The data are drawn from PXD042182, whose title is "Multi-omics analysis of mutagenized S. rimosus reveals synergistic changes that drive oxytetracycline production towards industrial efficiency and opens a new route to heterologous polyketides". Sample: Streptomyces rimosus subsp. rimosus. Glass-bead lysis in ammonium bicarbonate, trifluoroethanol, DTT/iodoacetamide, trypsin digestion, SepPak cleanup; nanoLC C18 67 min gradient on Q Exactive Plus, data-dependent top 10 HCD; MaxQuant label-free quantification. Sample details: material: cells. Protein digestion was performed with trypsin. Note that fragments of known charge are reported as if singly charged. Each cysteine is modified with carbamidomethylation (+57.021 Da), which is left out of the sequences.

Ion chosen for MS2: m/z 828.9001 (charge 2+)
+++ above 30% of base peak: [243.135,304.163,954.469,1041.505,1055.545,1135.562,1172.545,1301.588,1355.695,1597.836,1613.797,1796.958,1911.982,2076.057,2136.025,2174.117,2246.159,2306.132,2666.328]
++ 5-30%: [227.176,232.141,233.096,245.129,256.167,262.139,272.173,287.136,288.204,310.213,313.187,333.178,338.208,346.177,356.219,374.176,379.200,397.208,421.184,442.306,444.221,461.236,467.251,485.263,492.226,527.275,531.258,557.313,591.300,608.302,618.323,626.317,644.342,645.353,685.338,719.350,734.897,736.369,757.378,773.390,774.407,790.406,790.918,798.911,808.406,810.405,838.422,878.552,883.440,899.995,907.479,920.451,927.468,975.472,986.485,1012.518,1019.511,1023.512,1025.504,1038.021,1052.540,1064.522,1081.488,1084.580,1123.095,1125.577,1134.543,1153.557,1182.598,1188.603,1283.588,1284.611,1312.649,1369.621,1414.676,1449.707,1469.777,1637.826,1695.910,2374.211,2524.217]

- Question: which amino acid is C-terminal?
  Lysine (K).

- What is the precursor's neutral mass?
  It is 1655.786 Da, since (m/z − 1.00728) × 2 gives that value.

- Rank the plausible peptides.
  ELLEMSFAQFQADK 99%

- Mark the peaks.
  1041.505 -> y9 | 1172.545 -> y10 | 243.135 -> b2 | 1301.588 -> y11 | 954.469 -> y8 | 736.369 -> y6 | 1414.676 -> y12 | 338.208 -> b3-H2O | 333.178 -> y3 | 608.302 -> y5 | 467.251 -> b4-H2O | 356.219 -> b3 | 461.236 -> y4 | 262.139 -> y2 | 485.263 -> b4 | 1283.588 -> y11-H2O | 374.176 -> internal LEM

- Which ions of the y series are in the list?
  y2, y3, y4, y5, y6, y8, y9, y10, y11 and y12.

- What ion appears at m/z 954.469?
  That's y8 at m/z 954.469, in other words the last 8 residues (FAQFQADK), charge 1+.